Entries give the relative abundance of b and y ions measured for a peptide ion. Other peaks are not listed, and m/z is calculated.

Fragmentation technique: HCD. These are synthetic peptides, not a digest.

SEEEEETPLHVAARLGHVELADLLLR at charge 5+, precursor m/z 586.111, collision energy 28
217.082 (100) "b2"
698.416 (90) "y19^3"
629.398 (57) "y5"
700.435 (42) "y6"
401.287 (41) "y3"
732.099 (36) "y20^3"
818.127 (34) "y22^3"
514.371 (31) "y4"
628.371 (31) "y17^3"
813.519 (29) "y7"
775.113 (24) "y21^3"
288.203 (20) "y2"
942.562 (20) "y8"
823.989 (18) "y15^2"
346.124 (16) "b3"
873.523 (16) "y16^2"
175.119 (11) "y1"
666.065 (8) "y18^3"
475.167 (7) "b4"
942.052 (6) "y17^2"
705.343 (4) "b19^3"
805.059 (4) "b22^3"
1047.121 (4) "y19^2"
257.689 (3) "y4^2"
471.785 (3) "y8^2"
549.662 (3) "y15^3"
604.210 (3) "b5"
733.252 (3) "b6"
861.141 (3) "y23^3"
407.263 (2) "y7^2"
743.038 (2) "b20^3"
788.470 (2) "y14^2"

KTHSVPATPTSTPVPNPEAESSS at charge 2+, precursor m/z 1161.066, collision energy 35
706.289 (100) "y7"
553.309 (78) "b5"
917.385 (62) "y9"
822.447 (46) "b8"
1404.748 (26) "b14"
1208.627 (18) "b12"
721.399 (12) "b7"
367.209 (11) "b3"
1113.506 (9) "y11"
480.194 (6) "y5"
1020.547 (6) "b10"
1107.579 (6) "b11"
193.082 (5) "y2"
230.150 (5) "b2"
280.114 (5) "y3"
454.241 (5) "b4"
650.362 (5) "b6"
751.404 (5) "b15^2"
808.426 (5) "b16^2"
921.473 (5) "b18^2"
653.344 (3) "b13^2"
702.878 (3) "b14^2"
820.332 (3) "y8"
1021.513 (3) "b20^2"
1305.680 (3) "b13"
604.817 (2) "b12^2"
609.236 (2) "y6"
956.992 (2) "b19^2"
1016.453 (2) "y10"

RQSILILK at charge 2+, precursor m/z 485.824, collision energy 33
711.451 (100) "b6"
598.367 (95) "b5"
147.113 (48) "y1"
260.197 (38) "y2"
485.283 (30) "b4"
824.535 (29) "b7"
299.687 (5) "b5^2"
373.281 (4) "y3"
372.199 (3) "b3"
243.145 (2) "b4^2"

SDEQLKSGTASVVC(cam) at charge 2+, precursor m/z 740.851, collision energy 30
179.048 (100) "y1"
278.117 (85) "y2"
1203.585 (22) "b12"
573.251 (16) "b5"
460.167 (12) "b4"
1104.517 (11) "b11"
1302.654 (9) "b13"
908.451 (8) "y9"
1017.485 (8) "b10"
332.109 (7) "b3"
552.762 (7) "b11^2"
701.346 (7) "b6"
203.066 (6) "b2"
377.185 (4) "y3"
788.378 (4) "b7"
946.448 (4) "b9"
464.217 (3) "y4"
509.246 (3) "b10^2"
697.335 (3) "y13^2"
535.254 (2) "y5"

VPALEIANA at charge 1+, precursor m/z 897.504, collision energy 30
510.292 (100) "b5"
623.376 (42) "b6"
381.250 (27) "b4"
268.166 (26) "b3"
694.413 (24) "b7"
197.128 (13) "b2"
798.436 (12) "y8"
808.456 (7) "b8"
204.098 (4) "y2"
275.135 (4) "y3"

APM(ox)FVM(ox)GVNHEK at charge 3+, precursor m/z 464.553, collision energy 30
465.229 (100) "y8^2"
527.257 (61) "y4"
683.347 (55) "y6"
169.097 (42) "b2"
147.113 (36) "y1"
562.269 (30) "b5"
538.763 (20) "y9^2"
612.281 (19) "y10^2"
413.214 (18) "y3"
415.695 (14) "y7^2"
276.155 (13) "y2"
660.807 (12) "y11^2"
463.201 (10) "b4"
626.326 (10) "y5"
830.383 (10) "y7"
342.177 (7) "y6^2"
929.451 (7) "y8"
264.132 (5) "y4^2"
1076.519 (4) "y9"
207.111 (2) "y3^2"
313.666 (2) "y5^2"
316.133 (2) "b3"
709.305 (2) "b6"

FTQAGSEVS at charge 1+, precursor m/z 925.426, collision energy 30
377.182 (100) "b3"
448.219 (70) "b4"
721.315 (40) "b7"
505.241 (30) "b5"
249.123 (27) "b2"
592.273 (23) "b6"
820.384 (19) "b8"
549.251 (16) "y6"
677.310 (16) "y7"
205.118 (9) "y2"
334.161 (4) "y3"
106.050 (2) "y1"
778.358 (2) "y8"

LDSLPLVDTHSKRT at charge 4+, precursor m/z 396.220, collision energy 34
491.294 (100) "y4"
472.251 (91) "y8^2"
314.680 (89) "y5^2"
365.204 (86) "y6^2"
422.717 (83) "y7^2"
316.150 (73) "b3"
229.118 (56) "b2"
628.353 (43) "y5"
844.427 (38) "y7"
528.793 (33) "y9^2"
729.400 (30) "y6"
429.234 (23) "b4"
404.262 (20) "y3"
577.320 (16) "y10^2"
943.496 (13) "y8"
276.167 (12) "y2"
526.287 (11) "b5"
385.216 (8) "y10^3"
120.066 (7) "y1"
1056.580 (5) "y9"

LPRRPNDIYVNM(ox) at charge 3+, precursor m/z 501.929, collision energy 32
563.312 (100) "b9^2"
425.238 (52) "b7^2"
612.846 (51) "b10^2"
669.867 (50) "b11^2"
481.780 (31) "b8^2"
166.053 (25) "y1"
280.096 (8) "y2"
523.346 (1) "b4"

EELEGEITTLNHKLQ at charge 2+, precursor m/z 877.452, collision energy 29
259.092 (100) "b2"
1253.685 (73) "y11"
954.537 (67) "y8"
748.409 (44) "y13^2"
1067.621 (42) "y9"
372.177 (35) "b3"
853.489 (31) "y7"
1382.727 (31) "y12"
639.357 (29) "y5"
687.283 (29) "b6"
804.417 (27) "b14^2"
388.255 (23) "y3"
525.314 (23) "y4"
501.219 (17) "b4"
627.346 (17) "y11^2"
691.867 (17) "y12^2"
752.441 (15) "y6"
800.367 (15) "b7"
1196.663 (15) "y10"
1495.812 (12) "y13"
147.076 (10) "y1"
558.241 (8) "b5"
901.415 (6) "b8"
260.160 (4) "y2"
747.875 (4) "b13^2"
812.931 (4) "y14^2"
1494.743 (4) "b13"
477.772 (2) "y8^2"
1002.463 (2) "b9"

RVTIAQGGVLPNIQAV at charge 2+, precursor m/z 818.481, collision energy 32
995.600 (100) "b10"
882.516 (30) "b9"
1206.695 (19) "b12"
641.362 (15) "y6"
1319.779 (13) "b13"
660.393 (10) "b13^2"
783.447 (8) "b8"
317.182 (7) "y3"
118.086 (6) "y1"
441.761 (6) "b9^2"
669.404 (6) "b6"
541.346 (4) "b5"
189.123 (3) "y2"
392.227 (3) "b8^2"
470.309 (3) "b4"
498.303 (3) "b10^2"
603.851 (3) "b12^2"
754.446 (3) "y7"
759.941 (3) "b15^2"
430.266 (2) "y4"
546.830 (2) "b11^2"
726.426 (2) "b7"
1447.838 (1) "b14"

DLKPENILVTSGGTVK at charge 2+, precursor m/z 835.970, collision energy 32
1314.726 (100) "y13"
649.352 (30) "y7"
721.914 (27) "y14^2"
861.504 (27) "y9"
748.420 (18) "y8"
657.867 (12) "y13^2"
548.304 (11) "y6"
1088.631 (10) "y11"
147.113 (6) "y1"
461.272 (6) "y5"
778.456 (6) "y15^2"
974.588 (6) "y10"
1217.674 (6) "y12"
810.436 (4) "b7"
229.118 (3) "b2"
246.181 (3) "y2"
357.213 (3) "b3"
583.309 (3) "b5"
1022.588 (3) "b9"
347.229 (2) "y3"
404.250 (2) "y4"
923.520 (2) "b8"
1425.758 (1) "b14"

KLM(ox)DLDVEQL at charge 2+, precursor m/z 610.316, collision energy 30
831.428 (100) "b7"
732.360 (99) "b6"
960.471 (71) "b8"
260.160 (22) "y2"
132.102 (20) "y1"
617.333 (19) "b5"
1088.529 (15) "b9"
389.222 (10) "b3"
504.249 (10) "b4"
480.739 (7) "b8^2"
366.683 (6) "b6^2"
416.218 (2) "b7^2"

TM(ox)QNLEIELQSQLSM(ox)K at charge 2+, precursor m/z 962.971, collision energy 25
1079.540 (100) "y9"
1321.667 (79) "y11"
1192.624 (76) "y10"
709.355 (67) "y6"
950.498 (55) "y8"
381.180 (51) "y3"
604.276 (51) "b5"
837.413 (44) "y7"
733.319 (39) "b6"
249.090 (31) "b2"
491.192 (31) "b4"
494.264 (27) "y4"
846.403 (25) "b7"
377.149 (24) "b3"
1434.751 (24) "y12"
838.930 (21) "y14^2"
1548.794 (21) "y13"
975.445 (19) "b8"
294.148 (17) "y2"
1676.852 (17) "y14"
622.323 (13) "y5"
1088.529 (12) "b9"
1216.588 (12) "b10"
1544.762 (8) "b13"
147.113 (5) "y1"
540.274 (5) "y9^2"
912.448 (5) "y15^2"
1431.678 (5) "b12"